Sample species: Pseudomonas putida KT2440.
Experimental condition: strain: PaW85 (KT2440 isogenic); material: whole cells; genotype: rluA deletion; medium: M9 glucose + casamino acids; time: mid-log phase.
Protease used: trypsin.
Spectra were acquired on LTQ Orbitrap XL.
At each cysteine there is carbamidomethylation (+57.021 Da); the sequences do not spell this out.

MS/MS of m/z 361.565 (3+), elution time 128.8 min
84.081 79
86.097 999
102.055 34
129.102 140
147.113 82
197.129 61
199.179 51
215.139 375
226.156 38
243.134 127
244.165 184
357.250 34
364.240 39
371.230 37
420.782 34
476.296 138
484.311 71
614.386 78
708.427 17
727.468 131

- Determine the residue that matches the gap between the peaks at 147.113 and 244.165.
  The distance between the peaks is 97.052, which fits the residue mass of proline (P), 97.053.

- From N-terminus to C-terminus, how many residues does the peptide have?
  A total of 9 residues.

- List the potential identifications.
  LEILEKLPK
Chance of being right: 99%

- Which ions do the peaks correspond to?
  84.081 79 immonium K-NH3
86.097 999 immonium L/I
102.055 34 immonium E
129.102 140 y1-H2O
147.113 82 y1
197.129 61 ?
199.179 51 ?
215.139 375 a2
226.156 38 y2-H2O
243.134 127 b2
244.165 184 y2
357.250 34 y3
364.240 39 y6²⁺
371.230 37 int(LEK)
420.782 34 y7²⁺
476.296 138 y8-H2O²⁺
484.311 71 int(ILEK)
614.386 78 y5
708.427 17 b6-H2O
727.468 131 y6

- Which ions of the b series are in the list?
  b2.

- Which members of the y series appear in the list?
  y1, y2, y3, y5, y6 and y7.

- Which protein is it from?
  MaoC-like domain-containing protein (PP_4552, Q88EB4), residues 104 to 112.